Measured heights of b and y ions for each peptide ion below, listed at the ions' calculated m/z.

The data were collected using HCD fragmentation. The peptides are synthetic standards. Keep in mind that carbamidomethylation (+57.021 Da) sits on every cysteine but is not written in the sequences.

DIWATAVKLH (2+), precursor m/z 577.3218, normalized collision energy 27
156.077	27.0 "y1"
229.118	15.0 "b2"
269.161	8.0 "y2"
334.708	3.0 "y6(2+)"
370.227	2.0 "y7(2+)"
397.256	12.0 "y3"
415.198	32.0 "b3"
463.266	100.0 "y8(2+)"
486.235	19.0 "b4"
496.324	14.0 "y4"
519.808	5.0 "y9(2+)"
567.361	25.0 "y5"
587.282	5.0 "b5"
658.320	3.0 "b6"
668.409	54.0 "y6"
739.446	50.0 "y7"
757.388	3.0 "b7"
925.525	25.0 "y8"
998.567	8.0 "b9"

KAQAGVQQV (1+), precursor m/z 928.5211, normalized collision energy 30
246.145	8.0 "y2"
328.198	21.0 "b3"
374.203	10.0 "y3"
399.235	43.0 "b4"
456.257	22.0 "b5"
555.325	100.0 "b6"
601.330	13.0 "y6"
683.383	50.0 "b7"
729.389	14.0 "y7"
800.426	9.0 "y8"
811.442	35.0 "b8"

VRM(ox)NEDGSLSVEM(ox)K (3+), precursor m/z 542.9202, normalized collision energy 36
147.113	18.0 "y1"
256.177	9.0 "b2"
259.131	5.0 "b4(2+)"
294.148	50.0 "y2"
305.149	1.0 "y5(2+)"
323.652	11.0 "b5(2+)"
361.691	2.0 "y6(2+)"
381.166	11.0 "b6(2+)"
403.212	6.0 "b3"
409.677	1.0 "b7(2+)"
423.191	26.0 "y3"
453.193	2.0 "b8(2+)"
517.255	27.0 "b4"
522.259	29.0 "y4"
609.291	100.0 "y5"
646.298	19.0 "b5"
722.375	15.0 "y6"
761.325	20.0 "b6"
809.407	5.0 "y7"
818.346	21.0 "b7"
866.429	14.0 "y8"
905.378	42.0 "b8"
981.456	2.0 "y9"
1018.462	2.0 "b9"

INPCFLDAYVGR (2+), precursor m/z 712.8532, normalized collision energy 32
175.119	15.0 "y1"
228.134	22.0 "b2"
232.140	9.0 "y2"
331.209	7.0 "y3"
494.272	10.0 "y4"
550.763	5.0 "y9(2+)"
565.309	39.0 "y5"
599.290	100.0 "y10(2+)"
656.311	4.0 "y11(2+)"
680.336	47.0 "y6"
793.420	39.0 "y7"
940.489	81.0 "y8"
1100.519	38.0 "y9"
1197.572	80.0 "y10"

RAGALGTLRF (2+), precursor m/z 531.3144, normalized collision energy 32
166.086	57.0 "y1"
228.146	6.0 "b2"
314.182	7.0 "b7(2+)"
322.187	8.0 "y2"
356.204	9.0 "b4"
435.271	15.0 "y3"
448.775	100.0 "b9(2+)"
469.288	23.0 "b5"
526.310	27.0 "b6"
593.341	18.0 "y5"
627.357	68.0 "b7"
706.425	12.0 "y6"
740.441	49.0 "b8"
777.462	4.0 "y7"
834.483	40.0 "y8"
905.520	60.0 "y9"

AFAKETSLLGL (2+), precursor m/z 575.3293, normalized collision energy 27
132.102	22.0 "y1"
189.123	100.0 "y2"
219.113	12.0 "b2"
290.150	3.0 "b3"
302.207	23.0 "y3"
415.292	1.0 "y4"
418.245	2.0 "b4"
424.729	5.0 "b8(2+)"
481.271	5.0 "b9(2+)"
502.324	2.0 "y5"
509.782	5.0 "b10(2+)"
547.287	4.0 "b5"
648.335	6.0 "b6"
735.367	12.0 "b7"
848.451	62.0 "b8"
860.509	3.0 "y8"
931.546	12.0 "y9"
961.535	30.0 "b9"
1018.557	11.0 "b10"

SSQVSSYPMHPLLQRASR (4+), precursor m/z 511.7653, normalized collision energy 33
175.071	7.0 "b2"
175.119	3.0 "y1"
303.130	5.0 "b3"
333.188	1.0 "y3"
359.881	7.0 "y9(3+)"
402.198	2.0 "b4"
435.912	28.0 "y11(3+)"
470.788	50.0 "y8(2+)"
490.266	8.0 "y12(3+)"
519.277	1.0 "y13(3+)"
539.317	25.0 "y9(2+)"
548.288	6.0 "y14(3+)"
604.838	14.0 "y10(2+)"
653.364	100.0 "y11(2+)"
734.896	10.0 "y12(2+)"
778.412	12.0 "y13(2+)"
821.928	20.0 "y14(2+)"
871.462	1.0 "y15(2+)"
940.569	4.0 "y8"

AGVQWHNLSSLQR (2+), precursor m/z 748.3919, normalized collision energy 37
129.066	2.0 "b2"
175.119	24.0 "y1"
228.134	39.0 "b3"
303.178	6.0 "y2"
356.193	16.0 "b4"
416.262	4.0 "y3"
477.759	21.0 "y8(2+)"
497.249	6.0 "b9(2+)"
503.294	12.0 "y4"
542.272	6.0 "b5"
570.799	4.0 "y9(2+)"
590.326	32.0 "y5"
679.331	8.0 "b6"
703.410	34.0 "y6"
712.873	2.0 "y12(2+)"
793.374	5.0 "b7"
817.453	92.0 "y7"
906.458	3.0 "b8"
954.512	100.0 "y8"
1140.591	47.0 "y9"
1268.649	9.0 "y10"